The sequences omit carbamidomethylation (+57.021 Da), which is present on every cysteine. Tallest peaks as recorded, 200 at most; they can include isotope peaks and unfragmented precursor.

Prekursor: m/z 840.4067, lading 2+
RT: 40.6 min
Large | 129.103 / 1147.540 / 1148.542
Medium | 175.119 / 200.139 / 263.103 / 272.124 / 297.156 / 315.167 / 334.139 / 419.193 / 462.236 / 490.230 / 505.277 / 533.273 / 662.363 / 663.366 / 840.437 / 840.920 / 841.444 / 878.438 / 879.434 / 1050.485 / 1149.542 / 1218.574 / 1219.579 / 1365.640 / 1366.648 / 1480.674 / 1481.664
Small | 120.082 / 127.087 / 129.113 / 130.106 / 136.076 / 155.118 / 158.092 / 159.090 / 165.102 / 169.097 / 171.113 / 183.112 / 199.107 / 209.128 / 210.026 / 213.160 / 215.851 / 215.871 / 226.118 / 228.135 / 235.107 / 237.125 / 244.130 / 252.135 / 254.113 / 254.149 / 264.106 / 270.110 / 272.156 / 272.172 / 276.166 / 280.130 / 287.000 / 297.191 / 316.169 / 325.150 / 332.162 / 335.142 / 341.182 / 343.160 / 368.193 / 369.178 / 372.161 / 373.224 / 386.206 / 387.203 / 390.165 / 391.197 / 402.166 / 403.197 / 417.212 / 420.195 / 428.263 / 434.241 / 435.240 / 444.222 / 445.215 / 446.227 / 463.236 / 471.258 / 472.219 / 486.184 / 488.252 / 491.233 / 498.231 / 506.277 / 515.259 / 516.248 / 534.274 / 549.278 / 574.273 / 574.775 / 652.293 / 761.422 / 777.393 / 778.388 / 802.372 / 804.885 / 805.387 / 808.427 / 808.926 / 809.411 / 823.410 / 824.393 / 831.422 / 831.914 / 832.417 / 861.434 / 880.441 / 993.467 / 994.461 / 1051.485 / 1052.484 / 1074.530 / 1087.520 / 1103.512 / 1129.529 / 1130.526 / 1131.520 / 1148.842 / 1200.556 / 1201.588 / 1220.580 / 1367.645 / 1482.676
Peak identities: [(175.119, "y1"), (276.166, "y2"), (549.278, "y4"), (662.363, "y5"), (777.393, "y6"), (878.438, "y7"), (993.467, "y8"), (1050.485, "y9"), (1147.540, "y10"), (574.273, "y10^2"), (1365.640, "y12"), (1480.674, "y13"), (804.885, "y14^2"), (200.139, "b2"), (315.167, "b3"), (462.236, "b4"), (533.273, "b5"), (802.372, "b8"), (1218.574, "b12"), (158.092, "y1-17"), (1129.529, "y10-18"), (183.112, "b2-17"), (297.156, "b3-18"), (444.222, "b4-18"), (515.259, "b5-18"), (516.248, "b5-17"), (1200.556, "b12-18"), (434.241, "a4"), (505.277, "a5"), (169.097, "internal AP"), (226.118, "internal APG"), (235.107, "internal DF-28"), (244.130, "internal KD"), (263.103, "internal DF"), (270.110, "internal PGD"), (334.139, "internal DFA"), (387.203, "internal LSW"), (391.197, "internal KDF"), (486.184, "internal PGDTD"), (488.252, "internal LSWT"), (120.082, "immonium F"), (129.113, "immonium R"), (159.090, "immonium W"), (264.106, "internal DF iso1"), (316.169, "b3 iso1"), (335.142, "internal DFA iso1"), (463.236, "b4 iso1"), (506.277, "a5 iso1"), (534.274, "b5 iso1"), (574.775, "y10^2 iso1"), (663.366, "y5 iso1"), (879.434, "y7 iso1"), (880.441, "y7 iso2"), (1051.485, "y9 iso1"), (1052.484, "y9 iso2"), (1130.526, "y10-18 iso1"), (1131.520, "y10-18 iso2"), (1148.542, "y10 iso1"), (1149.542, "y10 iso2"), (1219.579, "b12 iso1"), (1220.580, "b12 iso2"), (1366.648, "y12 iso1"), (1367.645, "y12 iso2")]
Interpretation: AKDFAPGDTDLSWTR
Est. probability: 99%
Molecular formula: C74H110N20O25 | Calculated mass: 1678.7951 Da | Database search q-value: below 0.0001 | Source protein: OxPP cycle protein opcA (FRAAL4577, Q0RH16)

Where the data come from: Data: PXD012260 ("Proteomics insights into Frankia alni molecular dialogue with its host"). Origin (species): Frankia alni ACN14a. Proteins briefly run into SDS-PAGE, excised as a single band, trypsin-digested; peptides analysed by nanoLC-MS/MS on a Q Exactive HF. Sample conditions: strain: ACN14a. Peptides were generated by digestion with trypsin.